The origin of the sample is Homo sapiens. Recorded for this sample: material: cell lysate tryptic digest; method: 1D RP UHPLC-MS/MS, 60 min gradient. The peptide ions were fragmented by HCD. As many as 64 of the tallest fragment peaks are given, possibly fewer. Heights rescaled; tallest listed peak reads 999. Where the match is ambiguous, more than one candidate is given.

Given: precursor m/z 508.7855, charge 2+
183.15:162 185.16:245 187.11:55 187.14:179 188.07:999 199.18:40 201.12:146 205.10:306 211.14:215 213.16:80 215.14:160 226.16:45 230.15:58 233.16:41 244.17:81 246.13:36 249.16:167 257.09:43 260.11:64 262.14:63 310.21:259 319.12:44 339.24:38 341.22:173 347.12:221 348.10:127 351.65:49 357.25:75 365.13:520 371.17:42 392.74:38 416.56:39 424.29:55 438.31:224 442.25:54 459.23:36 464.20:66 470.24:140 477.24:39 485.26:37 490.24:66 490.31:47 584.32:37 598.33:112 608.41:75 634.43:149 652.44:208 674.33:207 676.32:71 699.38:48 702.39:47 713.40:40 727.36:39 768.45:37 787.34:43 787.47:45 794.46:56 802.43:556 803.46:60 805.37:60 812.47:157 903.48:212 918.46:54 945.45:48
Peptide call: LTKPIVC[Carbamidomethyl]W - secure
Molecular formula: C48H77N11O11S; Calculated mass: 1015.5525 Da; Error: +3.9 ppm; Cleavages seen: 6 of 7; From protein: ATP-citrate synthase (ACLY, P53396); Location: 736-743; Residues whose order the peaks leave open: P4-I5
Identified fragments: a2 (187.14); y1 (205.10); b2 (215.14); int. PIV (310.21); int. KPI (339.24); y2-18 (347.12); y2 (365.13); int. KPIV (438.31); y3 (464.20); int. PIVC[Carbamidomethyl] (470.24); b6-18 (634.43); b6 (652.44); y5 (674.33); b7-18 (794.46); y6 (802.43); b7 (812.47); y7 (903.48)